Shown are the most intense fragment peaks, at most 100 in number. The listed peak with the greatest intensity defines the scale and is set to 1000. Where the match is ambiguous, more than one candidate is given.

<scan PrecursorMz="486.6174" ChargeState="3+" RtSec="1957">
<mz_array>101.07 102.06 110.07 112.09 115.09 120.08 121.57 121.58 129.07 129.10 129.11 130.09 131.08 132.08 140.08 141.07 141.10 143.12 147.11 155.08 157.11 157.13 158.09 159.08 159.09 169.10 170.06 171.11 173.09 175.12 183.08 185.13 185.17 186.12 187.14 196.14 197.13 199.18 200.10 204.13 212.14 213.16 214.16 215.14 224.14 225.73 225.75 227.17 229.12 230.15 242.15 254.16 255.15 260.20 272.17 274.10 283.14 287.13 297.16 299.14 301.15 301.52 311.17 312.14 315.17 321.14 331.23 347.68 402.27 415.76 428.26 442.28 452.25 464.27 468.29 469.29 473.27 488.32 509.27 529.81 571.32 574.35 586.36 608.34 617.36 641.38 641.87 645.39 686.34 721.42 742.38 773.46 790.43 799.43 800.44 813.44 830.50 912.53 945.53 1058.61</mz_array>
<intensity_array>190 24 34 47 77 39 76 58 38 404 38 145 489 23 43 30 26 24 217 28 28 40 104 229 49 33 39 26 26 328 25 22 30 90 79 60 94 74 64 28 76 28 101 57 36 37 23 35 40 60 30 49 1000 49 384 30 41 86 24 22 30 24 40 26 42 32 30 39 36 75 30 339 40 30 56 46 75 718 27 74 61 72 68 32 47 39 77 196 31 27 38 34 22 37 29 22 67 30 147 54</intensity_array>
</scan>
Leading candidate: SAQILDGKATAAAIK (high)
Formula: C63H112N18O21
Precursor error: +3.7 ppm
Intensity explained: 34%
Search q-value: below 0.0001
Peaks accounted for:
m/z 101.07: imm(Q)
m/z 129.10: y(1)-H2O
m/z 130.09: y(1)-NH3
m/z 131.08: a(2)
m/z 141.07: b(2)-H2O
m/z 147.11: y(1)
m/z 159.08: b(2)
m/z 260.20: y(2)
m/z 287.13: b(3)
m/z 301.15: internal DGK
m/z 315.17: internal ATAA
m/z 331.23: y(3)
m/z 402.27: y(4)
m/z 415.76: y(9)++
m/z 464.27: y(10)-H2O++
m/z 473.27: y(10)++
m/z 529.81: y(11)++
m/z 574.35: y(6)
m/z 586.36: y(12)++
m/z 641.38: y(13)-H2O++
m/z 641.87: y(13)-NH3++
m/z 645.39: y(7)
m/z 813.44: b(8)
m/z 830.50: y(9)
m/z 945.53: y(10)
m/z 1058.61: y(11)

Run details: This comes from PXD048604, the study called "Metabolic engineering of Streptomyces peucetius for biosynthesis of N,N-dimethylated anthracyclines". The material is from Streptomyces peucetius subsp. caesius. For digestion, trypsin was used. The fragmentation method was HCD, and the measurements were made on Q Exactive HF.